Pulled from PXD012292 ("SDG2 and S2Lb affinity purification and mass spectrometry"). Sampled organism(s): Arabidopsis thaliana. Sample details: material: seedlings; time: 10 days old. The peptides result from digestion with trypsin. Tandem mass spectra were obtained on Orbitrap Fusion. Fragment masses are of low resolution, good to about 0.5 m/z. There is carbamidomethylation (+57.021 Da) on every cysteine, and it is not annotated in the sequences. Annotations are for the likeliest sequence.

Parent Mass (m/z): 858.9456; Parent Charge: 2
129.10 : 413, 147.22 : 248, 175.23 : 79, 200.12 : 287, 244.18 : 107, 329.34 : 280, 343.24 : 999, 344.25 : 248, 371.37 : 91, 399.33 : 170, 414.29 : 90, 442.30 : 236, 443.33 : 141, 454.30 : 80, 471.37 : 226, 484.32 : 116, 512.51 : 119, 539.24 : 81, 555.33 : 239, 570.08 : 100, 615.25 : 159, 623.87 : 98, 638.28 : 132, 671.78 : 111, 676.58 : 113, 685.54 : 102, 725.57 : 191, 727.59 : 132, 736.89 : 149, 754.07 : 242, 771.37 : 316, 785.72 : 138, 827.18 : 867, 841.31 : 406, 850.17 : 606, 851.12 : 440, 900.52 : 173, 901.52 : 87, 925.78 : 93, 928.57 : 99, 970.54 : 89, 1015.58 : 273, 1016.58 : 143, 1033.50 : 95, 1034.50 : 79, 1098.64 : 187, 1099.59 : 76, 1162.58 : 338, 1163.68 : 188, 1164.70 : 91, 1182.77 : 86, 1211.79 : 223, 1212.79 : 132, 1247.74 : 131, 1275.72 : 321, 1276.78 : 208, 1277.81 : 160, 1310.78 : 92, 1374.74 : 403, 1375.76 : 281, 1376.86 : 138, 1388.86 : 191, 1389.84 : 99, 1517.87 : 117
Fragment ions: y1 +K (147.22), y3 +PV (343.24), y4 +Q (471.37), y7 +SNV (771.37), y8 +E (900.52), y9 +D (1015.58), y10 +M(ox) (1162.58), y11 +L (1275.72), y12 +I (1388.86), y13 +E (1517.87), b2 +AK (200.12), b3 +E (329.34), b4 +I (442.30), b5 +L (555.33), b9 (1033.50), b11^2+ +NV (623.87), b12 +Q (1374.74), y1-H2O (129.10), y4-NH3 (454.30), b6-NH3 (685.54), b8-H2O (928.57), a4 (414.29), precursor-H2O^2+ (850.17), y8 M+1 (901.52), y9 M+1 (1016.58), b9 M+1 (1034.50), y10 M+1 (1163.68), y11 M+1 (1276.78), b12 M+1 (1375.76), y12 M+1 (1389.84)
ID: AKEILM(ox)DESNVQPVK [99%]
Chemical formula: C73H125N19O26S
Backbone bonds with an ion: 11 of 14
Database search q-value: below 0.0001
Neutral mass: 1715.877 Da